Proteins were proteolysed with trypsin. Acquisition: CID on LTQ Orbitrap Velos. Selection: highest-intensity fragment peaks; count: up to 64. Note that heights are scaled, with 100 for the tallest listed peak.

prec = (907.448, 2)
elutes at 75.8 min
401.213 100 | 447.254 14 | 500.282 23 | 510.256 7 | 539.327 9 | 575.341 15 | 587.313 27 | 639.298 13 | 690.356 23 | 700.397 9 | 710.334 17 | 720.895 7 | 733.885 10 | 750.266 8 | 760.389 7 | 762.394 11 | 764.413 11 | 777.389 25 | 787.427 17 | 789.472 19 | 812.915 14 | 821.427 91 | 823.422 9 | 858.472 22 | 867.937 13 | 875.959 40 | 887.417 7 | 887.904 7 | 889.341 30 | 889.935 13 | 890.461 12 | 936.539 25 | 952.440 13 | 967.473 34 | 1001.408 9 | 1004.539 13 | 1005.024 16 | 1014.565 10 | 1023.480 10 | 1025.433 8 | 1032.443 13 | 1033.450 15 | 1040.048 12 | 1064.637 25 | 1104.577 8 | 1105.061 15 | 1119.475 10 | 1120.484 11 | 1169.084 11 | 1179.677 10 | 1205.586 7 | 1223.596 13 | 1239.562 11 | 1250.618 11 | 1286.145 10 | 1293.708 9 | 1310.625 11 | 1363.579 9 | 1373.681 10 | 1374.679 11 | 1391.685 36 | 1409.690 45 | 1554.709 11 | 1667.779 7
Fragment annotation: y5 at 575.341; y7 +TL at 789.472; y8 +F at 936.539; y9 +K at 1064.637; y10 +D at 1179.677; y11 +N at 1293.708; y12 2+ +F at 720.895; y13 2+ +S at 764.413; y14 2+ +N at 821.427; b7 at 750.266; b9 +KF at 1025.433; b11 +TL at 1239.562; b14 +SEV at 1554.709; b15 +L at 1667.779; y14-NH3 2+ at 812.915
Hits:
  GDNSFNDKFTLSEVLK (99%)
PTMs: none
Molecular formula: C80H124N20O28
Intensity explained: 25%
Bond coverage: 11 of 15
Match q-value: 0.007
Observed mass: 1812.881 Da
Order taken from the database: G1-D2, T10-L11, S12-V14